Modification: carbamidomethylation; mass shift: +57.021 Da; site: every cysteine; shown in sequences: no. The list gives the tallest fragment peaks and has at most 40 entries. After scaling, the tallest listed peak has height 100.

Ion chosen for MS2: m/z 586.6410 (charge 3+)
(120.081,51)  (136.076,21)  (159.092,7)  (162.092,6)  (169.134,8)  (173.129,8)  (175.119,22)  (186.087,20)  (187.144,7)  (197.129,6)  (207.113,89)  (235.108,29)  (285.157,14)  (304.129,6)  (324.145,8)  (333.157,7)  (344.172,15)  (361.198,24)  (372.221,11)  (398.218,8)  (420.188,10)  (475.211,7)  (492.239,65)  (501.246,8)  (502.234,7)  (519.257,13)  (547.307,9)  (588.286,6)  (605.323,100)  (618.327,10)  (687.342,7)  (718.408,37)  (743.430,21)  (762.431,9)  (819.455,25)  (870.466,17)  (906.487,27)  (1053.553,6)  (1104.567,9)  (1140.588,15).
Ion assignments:
immonium F	120.081
immonium W	159.092
y1	175.119
int GQ	186.087
a2	207.113
b2	235.108
int GQV	285.157
int FGQ	333.157
y2-NH3	344.172
y2	361.198
b4	420.188
y3-NH3	475.211
y3	492.239
b5-H2O	501.246
b5-NH3	502.234
b5	519.257
y4	605.323
b6	618.327
b7-H2O	687.342
y5	718.408
y6	819.455
y7	906.487
y8	1053.553
y9	1140.588
Proposed sequence: SFGQVVSFSTLIMWR [0.99]
Modifications: none
Chemical formula: C82H124N20O21S
Mass error: +2.3 ppm
Bond coverage: 12 of 14
From protein: Testis-specific Y-encoded-like protein 6 (TSPYL6, Q8N831)
Protein's organism: Homo sapiens
Precursor neutral mass: 1756.901 Da
Order taken from the database: S1-F2, G3-Q4

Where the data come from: The biological source of the sample is Homo sapiens. Proteolysis was carried out with trypsin. Fragmented by HCD.